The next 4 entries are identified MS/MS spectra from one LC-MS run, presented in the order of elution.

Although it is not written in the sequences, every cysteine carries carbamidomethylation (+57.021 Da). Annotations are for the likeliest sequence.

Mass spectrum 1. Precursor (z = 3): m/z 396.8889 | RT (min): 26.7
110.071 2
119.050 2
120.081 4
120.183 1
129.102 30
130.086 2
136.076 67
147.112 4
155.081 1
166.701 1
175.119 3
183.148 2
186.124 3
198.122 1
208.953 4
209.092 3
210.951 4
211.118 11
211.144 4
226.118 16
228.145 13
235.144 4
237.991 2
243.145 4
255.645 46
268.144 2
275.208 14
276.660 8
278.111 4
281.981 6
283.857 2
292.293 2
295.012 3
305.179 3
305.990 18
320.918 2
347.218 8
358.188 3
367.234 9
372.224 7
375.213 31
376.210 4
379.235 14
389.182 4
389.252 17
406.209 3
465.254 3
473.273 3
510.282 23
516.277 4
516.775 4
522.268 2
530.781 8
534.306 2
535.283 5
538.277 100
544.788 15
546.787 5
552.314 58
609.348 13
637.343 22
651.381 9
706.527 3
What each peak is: y1 +K 147.112; y2 +K 275.208; y3 +N 389.252; y4 +Y 552.314; y4++ 276.660; y5 +V 651.381; b2 +AR 228.145; b3 +F 375.213; b4 +Y 538.277; b5 +V 637.343; y1-H2O 129.102; y1-NH3 130.086; y3-NH3 372.224; y4-H2O 534.306; y4-NH3 535.283; y4-NH3++ 268.144; b2-NH3 211.118; b3-NH3 358.188; a3 347.218; a4 510.282; a5 609.348; NK internal 243.145; YN internal 278.111; YNK internal 406.209; F immonium 120.081; Y immonium 136.076
Plausible peptides:
- ARFYVYNKK (99%)
Modified residues: none; Protein's organism: Homo sapiens; Order taken from the database: A1-R2

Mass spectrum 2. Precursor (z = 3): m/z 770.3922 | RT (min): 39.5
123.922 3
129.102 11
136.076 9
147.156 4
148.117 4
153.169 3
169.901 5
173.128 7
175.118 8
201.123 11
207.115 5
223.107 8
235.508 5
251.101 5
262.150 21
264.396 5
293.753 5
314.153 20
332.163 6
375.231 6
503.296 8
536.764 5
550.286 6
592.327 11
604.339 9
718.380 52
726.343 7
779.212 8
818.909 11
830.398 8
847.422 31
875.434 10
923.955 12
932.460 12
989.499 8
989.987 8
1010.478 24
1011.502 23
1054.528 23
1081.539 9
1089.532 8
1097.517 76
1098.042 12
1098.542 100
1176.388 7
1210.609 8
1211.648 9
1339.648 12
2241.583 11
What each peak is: y1 +R 175.118; y2 +S 262.150; y3 +I 375.231; y4 +Q 503.296; y5 +T 604.339; y6 +N 718.380; y7 +E 847.422; y8 +Y 1010.478; y9 +S 1097.517; y10 +I 1210.609; y11 +E 1339.648; y15++ 875.434; y16++ +N 932.460; y18++ +MI 1054.528; y19++ +S 1098.042; b2 +IS 201.123; b3 +M 332.163; b10 1098.542; b11 +I 1211.648; y7-NH3 830.398; y16-NH3++ 923.955; y19-NH3++ 1089.532; b3-H2O 314.153; b10-NH3 1081.539; a2 173.128; SY-CO internal 223.107; SY internal 251.101; Y immonium 136.076
Plausible peptides:
- ISMINNPAKEISYENTQISR via the M+1 peak (90%)
Modified residues: none; Protein's organism: Homo sapiens; Order taken from the database: N6-K9

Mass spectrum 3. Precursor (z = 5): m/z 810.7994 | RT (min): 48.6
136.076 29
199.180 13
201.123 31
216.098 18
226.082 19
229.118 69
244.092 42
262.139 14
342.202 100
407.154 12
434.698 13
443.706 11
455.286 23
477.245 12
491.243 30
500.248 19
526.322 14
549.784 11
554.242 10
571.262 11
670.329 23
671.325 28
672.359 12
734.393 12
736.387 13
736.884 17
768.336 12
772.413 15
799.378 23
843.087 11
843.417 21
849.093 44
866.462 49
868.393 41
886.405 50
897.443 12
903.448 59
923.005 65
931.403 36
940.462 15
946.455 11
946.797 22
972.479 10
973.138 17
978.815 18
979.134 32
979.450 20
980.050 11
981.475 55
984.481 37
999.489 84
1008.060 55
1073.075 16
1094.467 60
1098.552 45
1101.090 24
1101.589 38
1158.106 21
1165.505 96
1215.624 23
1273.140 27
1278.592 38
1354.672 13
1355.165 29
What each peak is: y2 +DK 262.139; y12++ 736.387; y14++ +LF 866.462; y15++ +I 923.005; y17++ +GI 1008.060; y19++ +GE 1101.090; y19+++ 734.393; y20++ +N 1158.106; y20+++ 772.413; y21++ +D 1215.624; y22++ +D 1273.140; y22+++ 849.093; y23++ +Y 1354.672; y23+++ 903.448; y24+++ +E 946.455; y25+++ +N 984.481; b5 571.262; b6 +V 670.329; b7 +E 799.378; b8 +S 886.405; b8++ 443.706; b9 +L 999.489; b9++ 500.248; b10 +V 1098.552; b10++ 549.784; b12++ +NE 671.325; b5-NH3 554.242; b8-H2O 868.393; b8-H2O++ 434.698; b9-H2O 981.475; b9-H2O++ 491.243; b20-NH3++ 1094.467; SL internal 201.123; TN internal 216.098; NE-H2O internal 226.082; VE internal 229.118; NE internal 244.092; NEY internal 407.154; Y immonium 136.076; y12++ M+1 736.884; y24+++ M+1 946.797; y19++ M+1 1101.589; y23++ M+1 1355.165
Plausible peptides:
- FAHTNVESLVNEYDDNGEGIILFRPSHLTNKFEDK via the M+1 peak (90%)
Modified residues: none; Protein's organism: Homo sapiens; Order taken from the database: F1-N5, G17-E18, G19-I20, L22-F23, R24-E33, D34-K35

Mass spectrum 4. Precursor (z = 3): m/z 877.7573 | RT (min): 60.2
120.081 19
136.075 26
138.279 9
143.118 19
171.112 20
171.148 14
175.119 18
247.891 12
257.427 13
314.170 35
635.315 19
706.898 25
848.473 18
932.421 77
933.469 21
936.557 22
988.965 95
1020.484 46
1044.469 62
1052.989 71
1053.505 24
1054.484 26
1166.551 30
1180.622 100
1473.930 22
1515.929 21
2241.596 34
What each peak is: y1 +R 175.119; y7 933.469; y15++ 932.421; y16++ +I 988.965; y17++ +Q 1052.989; y19++ +NI 1166.551; b2 +AV 171.112; y17-NH3++ 1044.469; a2 143.118
Plausible peptides:
- AVENIQINEEDNEISMLQEKER (90%)
Modified residues: none; Protein's organism: Homo sapiens; Order taken from the database: A1-V2, N4-I5, N8-S15, M16-E21

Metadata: The analysed material came from Homo sapiens. The digesting enzyme was trypsin. Ion dissociation was performed by HCD.